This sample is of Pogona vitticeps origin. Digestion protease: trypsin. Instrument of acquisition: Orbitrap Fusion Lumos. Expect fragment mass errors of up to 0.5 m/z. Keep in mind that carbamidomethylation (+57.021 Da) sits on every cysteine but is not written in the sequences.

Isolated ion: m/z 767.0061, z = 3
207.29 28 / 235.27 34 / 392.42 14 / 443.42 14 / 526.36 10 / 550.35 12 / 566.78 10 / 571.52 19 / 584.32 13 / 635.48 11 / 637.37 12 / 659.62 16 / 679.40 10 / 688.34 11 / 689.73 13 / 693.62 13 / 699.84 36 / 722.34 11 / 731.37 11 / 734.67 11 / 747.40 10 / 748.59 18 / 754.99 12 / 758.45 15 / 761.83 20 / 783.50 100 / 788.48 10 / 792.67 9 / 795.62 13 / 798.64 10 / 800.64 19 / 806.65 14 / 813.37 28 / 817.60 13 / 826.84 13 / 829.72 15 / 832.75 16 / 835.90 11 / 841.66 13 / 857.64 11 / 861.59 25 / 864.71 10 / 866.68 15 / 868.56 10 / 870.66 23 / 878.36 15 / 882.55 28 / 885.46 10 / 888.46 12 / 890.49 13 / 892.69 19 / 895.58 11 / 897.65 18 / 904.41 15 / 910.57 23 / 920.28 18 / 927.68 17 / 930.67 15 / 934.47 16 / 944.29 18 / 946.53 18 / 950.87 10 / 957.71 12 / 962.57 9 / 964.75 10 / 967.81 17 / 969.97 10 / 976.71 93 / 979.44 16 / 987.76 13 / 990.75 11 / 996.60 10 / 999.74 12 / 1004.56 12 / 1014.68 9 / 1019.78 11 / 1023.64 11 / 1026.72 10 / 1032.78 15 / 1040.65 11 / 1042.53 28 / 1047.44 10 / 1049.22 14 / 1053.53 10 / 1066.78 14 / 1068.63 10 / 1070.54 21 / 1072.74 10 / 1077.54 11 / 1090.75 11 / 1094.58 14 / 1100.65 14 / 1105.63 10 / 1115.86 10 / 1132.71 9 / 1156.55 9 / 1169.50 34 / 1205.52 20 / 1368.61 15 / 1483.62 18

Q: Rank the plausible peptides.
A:
- SFIPDQKDYYCVPCYESK | high, 99%

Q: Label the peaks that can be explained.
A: 526.36 y4 | 783.50 y6 +PC | 882.55 y7 +V | 1042.53 y8 +C | 1205.52 y9 +Y | 1368.61 y10 +Y | 1483.62 y11 +D | 806.65 y12++ +K | 870.66 y13++ +Q | 976.71 y15++ +PD | 235.27 b2 +SF | 688.34 b6 | 1094.58 b9 +KDY | 207.29 a2

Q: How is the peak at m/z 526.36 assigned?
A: The peak at m/z 526.36 is assigned to y4, which represents the last 4 residues (YESK), charge 1+.

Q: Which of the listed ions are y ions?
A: y4, y6, y7, y8, y9, y10, y11, y12, y13 and y15.

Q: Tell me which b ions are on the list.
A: b2, b6 and b9.

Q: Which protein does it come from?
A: Four and a half LIM domains protein 3 (FHL3, A0A6J0U6E6), residues 141 to 158.